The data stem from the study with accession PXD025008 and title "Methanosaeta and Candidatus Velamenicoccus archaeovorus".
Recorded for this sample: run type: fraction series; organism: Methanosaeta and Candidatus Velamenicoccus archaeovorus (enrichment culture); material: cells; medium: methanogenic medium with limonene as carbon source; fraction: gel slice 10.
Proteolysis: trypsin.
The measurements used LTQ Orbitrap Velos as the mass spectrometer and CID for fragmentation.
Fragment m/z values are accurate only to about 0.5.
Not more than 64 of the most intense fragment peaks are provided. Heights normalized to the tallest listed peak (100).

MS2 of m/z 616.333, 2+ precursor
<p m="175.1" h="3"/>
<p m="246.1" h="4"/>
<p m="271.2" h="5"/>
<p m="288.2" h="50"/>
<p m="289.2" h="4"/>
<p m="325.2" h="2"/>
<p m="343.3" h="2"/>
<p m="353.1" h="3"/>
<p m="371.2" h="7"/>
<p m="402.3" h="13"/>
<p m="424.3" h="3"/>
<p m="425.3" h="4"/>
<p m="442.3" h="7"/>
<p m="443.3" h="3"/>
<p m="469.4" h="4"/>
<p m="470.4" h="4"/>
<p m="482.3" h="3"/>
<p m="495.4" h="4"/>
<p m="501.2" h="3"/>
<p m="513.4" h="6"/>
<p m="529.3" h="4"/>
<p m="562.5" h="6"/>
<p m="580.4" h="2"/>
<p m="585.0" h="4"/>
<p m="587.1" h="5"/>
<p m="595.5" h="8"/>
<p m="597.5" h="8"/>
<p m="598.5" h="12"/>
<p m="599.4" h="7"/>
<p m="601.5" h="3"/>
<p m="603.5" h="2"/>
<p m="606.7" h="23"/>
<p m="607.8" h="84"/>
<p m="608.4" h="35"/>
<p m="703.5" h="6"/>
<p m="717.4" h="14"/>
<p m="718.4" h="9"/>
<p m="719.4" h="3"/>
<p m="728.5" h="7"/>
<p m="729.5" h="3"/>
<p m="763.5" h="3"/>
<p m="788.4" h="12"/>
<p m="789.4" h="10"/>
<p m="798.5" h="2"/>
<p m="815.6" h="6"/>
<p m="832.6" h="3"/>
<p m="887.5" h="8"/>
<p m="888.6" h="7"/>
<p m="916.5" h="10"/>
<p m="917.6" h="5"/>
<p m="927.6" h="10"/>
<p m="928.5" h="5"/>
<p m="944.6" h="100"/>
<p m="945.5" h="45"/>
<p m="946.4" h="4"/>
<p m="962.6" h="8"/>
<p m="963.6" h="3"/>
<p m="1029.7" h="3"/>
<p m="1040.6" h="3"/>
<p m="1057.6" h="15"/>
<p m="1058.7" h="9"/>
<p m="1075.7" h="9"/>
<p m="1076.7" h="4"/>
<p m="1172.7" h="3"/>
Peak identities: y(1) (175.1) | y(2) (288.2) | y(6) (763.5) | y(8) (962.6) | y(9) (1075.7) | b(4) (469.4) | b(5) (597.5) | b(6) (728.5) | b(7) (815.6) | b(8) (944.6) | b(9) (1057.6) | y(2)-NH3 (271.2) | b(5)-NH3 (580.4) | b(7)-NH3 (798.5) | b(8)-NH3 (927.6) | b(9)-NH3 (1040.6) | a(8) (916.5) | precursor-H2O 2+ (607.8) | b(6) 13C (729.5) | b(8)-NH3 13C (928.5) | b(8) 13C (945.5) | y(8) 13C (963.6) | b(9) 13C (1058.7) | y(9) 13C (1076.7)
Sequence: RLAQQMSEIR
Posterior probability: 99%
Mods: none | Chemical formula: C50H90N18O16S | Share of listed intensity explained: 60% | Bond coverage: 8 of 9 | Order not fixed by the main ion series: A3-Q4